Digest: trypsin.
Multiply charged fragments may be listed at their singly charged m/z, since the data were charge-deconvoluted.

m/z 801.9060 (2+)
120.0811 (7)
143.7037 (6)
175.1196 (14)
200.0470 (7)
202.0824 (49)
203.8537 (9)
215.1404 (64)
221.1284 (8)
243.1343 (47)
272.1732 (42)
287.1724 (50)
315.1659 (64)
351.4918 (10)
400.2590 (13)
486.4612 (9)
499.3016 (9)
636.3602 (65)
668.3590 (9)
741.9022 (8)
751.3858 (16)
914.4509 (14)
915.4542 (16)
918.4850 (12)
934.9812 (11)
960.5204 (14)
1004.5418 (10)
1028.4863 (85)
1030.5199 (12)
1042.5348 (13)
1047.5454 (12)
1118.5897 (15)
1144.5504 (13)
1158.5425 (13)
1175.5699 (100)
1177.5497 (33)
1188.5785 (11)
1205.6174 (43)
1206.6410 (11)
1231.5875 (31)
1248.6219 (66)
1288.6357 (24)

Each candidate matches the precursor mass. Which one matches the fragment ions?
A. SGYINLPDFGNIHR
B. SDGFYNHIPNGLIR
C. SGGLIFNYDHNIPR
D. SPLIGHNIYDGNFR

Selected: C, SGGLIFNYDHNIPR.

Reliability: high, 99%
Marked peaks:
  120.0811 imm. F
  175.1196 y1
  202.0824 b3
  272.1732 y2
  287.1724 a4
  315.1659 b4
  499.3016 y4
  636.3602 y5
  751.3858 y6
  914.4509 y7
  915.4542 y7 13C
  1028.4863 y8
  1158.5425 y9-NH3
  1175.5699 y9
  1288.6357 y10